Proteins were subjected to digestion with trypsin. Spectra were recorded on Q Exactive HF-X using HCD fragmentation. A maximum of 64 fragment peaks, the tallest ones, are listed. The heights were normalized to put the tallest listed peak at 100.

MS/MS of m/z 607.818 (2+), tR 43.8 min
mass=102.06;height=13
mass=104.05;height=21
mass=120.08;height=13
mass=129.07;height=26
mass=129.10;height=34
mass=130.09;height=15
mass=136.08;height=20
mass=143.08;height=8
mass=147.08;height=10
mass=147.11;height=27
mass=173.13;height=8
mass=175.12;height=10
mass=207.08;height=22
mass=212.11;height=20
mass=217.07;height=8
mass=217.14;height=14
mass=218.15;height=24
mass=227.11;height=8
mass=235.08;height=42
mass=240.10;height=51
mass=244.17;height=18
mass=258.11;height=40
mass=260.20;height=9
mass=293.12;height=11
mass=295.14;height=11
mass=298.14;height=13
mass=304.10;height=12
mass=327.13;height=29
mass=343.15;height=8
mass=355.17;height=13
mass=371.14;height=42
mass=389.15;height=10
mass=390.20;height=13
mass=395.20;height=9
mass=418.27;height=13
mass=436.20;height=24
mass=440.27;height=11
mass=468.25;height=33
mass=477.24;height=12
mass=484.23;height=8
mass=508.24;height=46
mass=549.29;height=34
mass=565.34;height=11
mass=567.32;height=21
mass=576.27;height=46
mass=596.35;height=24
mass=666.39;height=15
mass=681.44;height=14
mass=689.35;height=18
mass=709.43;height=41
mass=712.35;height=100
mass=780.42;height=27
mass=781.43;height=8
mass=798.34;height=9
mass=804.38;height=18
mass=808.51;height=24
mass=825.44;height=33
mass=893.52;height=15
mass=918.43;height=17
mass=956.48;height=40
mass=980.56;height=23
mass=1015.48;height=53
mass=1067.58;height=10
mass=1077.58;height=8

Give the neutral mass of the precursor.
Subtract 1.00728 from the m/z and multiply the result by 2: 1213.621 Da.

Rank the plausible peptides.
M[Oxidation]SSLNTFSAIK [99%]

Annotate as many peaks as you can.
immonium M (104.05), immonium F (120.08), y1-H2O (129.10), y1-NH3 (130.09), y1 (147.11), a2 (207.08), b2-H2O (217.07), b2 (235.08), b3-CH4SO (258.11), y2 (260.20), b3-H2O (304.10), y4 (418.27), y5 (565.34), y6 (666.39), y8 (893.52), y9 (980.56), y10 (1067.58)
Likely interfering peptide: KIPEAGIVPNDLGEGDAK, 3+, precursor 608.33. Ions: y2 (218.15), y4 (390.20), y6 (576.27), b6 (596.35), y7 (689.35), b7 (709.43), y8 (804.38), b8 (808.51), y9 (918.43), y10 (1015.48)